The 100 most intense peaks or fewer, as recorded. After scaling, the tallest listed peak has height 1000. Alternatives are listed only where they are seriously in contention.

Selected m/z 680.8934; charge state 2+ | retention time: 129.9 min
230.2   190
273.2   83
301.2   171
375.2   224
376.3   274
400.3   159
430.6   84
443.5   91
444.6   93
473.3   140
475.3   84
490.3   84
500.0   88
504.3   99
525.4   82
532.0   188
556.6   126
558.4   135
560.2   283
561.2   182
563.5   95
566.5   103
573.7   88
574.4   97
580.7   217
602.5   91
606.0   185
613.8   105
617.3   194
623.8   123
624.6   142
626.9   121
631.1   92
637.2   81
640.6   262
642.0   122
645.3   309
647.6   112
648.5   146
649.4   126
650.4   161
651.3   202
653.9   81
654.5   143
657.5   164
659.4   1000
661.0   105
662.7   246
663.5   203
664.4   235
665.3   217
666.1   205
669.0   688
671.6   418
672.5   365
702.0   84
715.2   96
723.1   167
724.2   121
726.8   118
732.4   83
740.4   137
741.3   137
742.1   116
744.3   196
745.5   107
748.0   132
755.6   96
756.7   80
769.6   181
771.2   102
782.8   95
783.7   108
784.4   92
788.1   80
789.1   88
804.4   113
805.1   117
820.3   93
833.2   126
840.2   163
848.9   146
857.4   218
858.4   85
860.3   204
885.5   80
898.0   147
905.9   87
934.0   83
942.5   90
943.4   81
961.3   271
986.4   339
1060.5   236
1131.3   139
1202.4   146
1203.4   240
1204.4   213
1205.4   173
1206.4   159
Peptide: [TMT6plex]-AVTGWLESLR
ID confidence: very strong, 99%
Mods: a TMT 6/10/11-plex tag on the N-terminus; Theoretical neutral mass: 1359.7713 Da; Share of listed intensity explained: 18%; Protein match: Protein DPCD (DPCD, Q9BVM2); Location: 2-11; Measured neutral mass: 1359.772 Da; Residues whose order the peaks leave open: S8-R10
Peak assignments: 301.2 b1 | 375.2 y3 | 400.3 b2 | 473.3 a3 | 504.3 y4 | 558.4 b4 | 617.3 y5 | 671.6 precursor-H2O^2 | 744.3 b5 | 745.5 b5 isotope | 857.4 b6 | 858.4 b6 isotope | 860.3 y7 | 986.4 b7 | 1060.5 y9

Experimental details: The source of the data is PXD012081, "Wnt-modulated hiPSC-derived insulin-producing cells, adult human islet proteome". Sample species: Homo sapiens. Experimental condition: run type: fraction series; material: hiPSC-derived pancreatic endocrine cells and adult pancreatic islets (mixed in TMT pool); extract: basic pH reversed-phase peptide fraction. The proteins had been digested by trypsin. Instrument used: Orbitrap Fusion. Fragmentation used: CID. The fragment scans are low resolution (about ±0.5 m/z).